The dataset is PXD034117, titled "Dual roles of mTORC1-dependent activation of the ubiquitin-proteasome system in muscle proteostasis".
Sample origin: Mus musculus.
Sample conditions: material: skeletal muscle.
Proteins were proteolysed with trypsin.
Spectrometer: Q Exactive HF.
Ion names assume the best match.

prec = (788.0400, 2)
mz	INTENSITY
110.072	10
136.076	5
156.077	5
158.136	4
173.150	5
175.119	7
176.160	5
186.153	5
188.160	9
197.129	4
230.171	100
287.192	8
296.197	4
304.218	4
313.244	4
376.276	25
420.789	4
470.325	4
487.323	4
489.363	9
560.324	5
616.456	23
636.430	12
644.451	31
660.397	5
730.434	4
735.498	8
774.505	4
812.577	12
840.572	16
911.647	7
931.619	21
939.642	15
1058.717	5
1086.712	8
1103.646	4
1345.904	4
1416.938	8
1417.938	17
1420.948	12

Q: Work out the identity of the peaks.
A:
376.276: y1
489.363: y2
636.430: y3
735.498: y4
931.619: y6
287.192: b1
644.451: b2
840.572: b4
420.789: b4 2+
939.642: b5
470.325: b5 2+
1086.712: b6
616.456: a2
812.577: a4
911.647: a5
1058.717: a6
197.129: internal PV
296.197: internal PVV
230.171: cleaved tag

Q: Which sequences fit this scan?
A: (+229.16)-GK(+229.16)PVVFLK(+229.16)
How sure: 99%

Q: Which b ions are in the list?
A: b1, b2, b4, b5 and b6.

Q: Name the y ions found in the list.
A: y1, y2, y3, y4 and y6.

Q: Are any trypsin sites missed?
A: Zero.